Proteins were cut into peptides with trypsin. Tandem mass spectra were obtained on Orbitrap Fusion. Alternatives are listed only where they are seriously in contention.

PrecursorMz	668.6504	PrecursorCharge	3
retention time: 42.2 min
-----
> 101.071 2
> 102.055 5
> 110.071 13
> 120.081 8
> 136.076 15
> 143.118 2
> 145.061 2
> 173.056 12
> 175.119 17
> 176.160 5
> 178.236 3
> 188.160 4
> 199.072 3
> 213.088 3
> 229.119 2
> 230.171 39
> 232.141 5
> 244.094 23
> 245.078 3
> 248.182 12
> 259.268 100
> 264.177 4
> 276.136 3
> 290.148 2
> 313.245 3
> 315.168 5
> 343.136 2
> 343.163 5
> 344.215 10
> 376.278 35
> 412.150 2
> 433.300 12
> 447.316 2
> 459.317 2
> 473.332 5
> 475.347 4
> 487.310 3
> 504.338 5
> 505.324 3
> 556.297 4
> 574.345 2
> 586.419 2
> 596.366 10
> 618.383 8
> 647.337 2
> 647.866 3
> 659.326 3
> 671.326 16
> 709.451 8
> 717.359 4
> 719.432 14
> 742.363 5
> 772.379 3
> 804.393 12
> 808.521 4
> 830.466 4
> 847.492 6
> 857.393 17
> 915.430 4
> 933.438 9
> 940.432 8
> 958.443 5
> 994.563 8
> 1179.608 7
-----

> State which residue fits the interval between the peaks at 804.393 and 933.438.
The distance between the peaks is 129.045, which fits the residue mass of glutamate (E), 129.043.

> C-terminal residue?
Residue: arginine (R).

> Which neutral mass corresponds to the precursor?
2002.929 Da [(m/z − 1.00728) × 3].

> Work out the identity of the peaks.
[(175.119, "y1 +R"), (290.148, "y2 +D"), (717.359, "y6"), (804.393, "y7 +S"), (933.438, "y8 +E"), (344.215, "b1 +(+229.16)-N"), (556.297, "b3 +PD"), (671.326, "b4 +D"), (742.363, "b5 +A"), (857.393, "b6 +D"), (958.443, "b7 +T"), (915.430, "y8-H2O"), (940.432, "b7-H2O"), (102.055, "E immonium"), (230.171, "tag ion")]

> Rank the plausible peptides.
(+229.16)-NPDDADTLESANEIDR
Confidence: very strong

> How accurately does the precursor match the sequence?
Compared with the calculated m/z (668.6500), the error amounts to +0.6 ppm.

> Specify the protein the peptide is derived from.
Uncharacterized aminotransferase YhxA (yhxA, P33189), residues 190 to 205.

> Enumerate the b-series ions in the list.
b1, b3, b4, b5, b6 and b7.

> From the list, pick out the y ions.
y1, y2, y6, y7 and y8.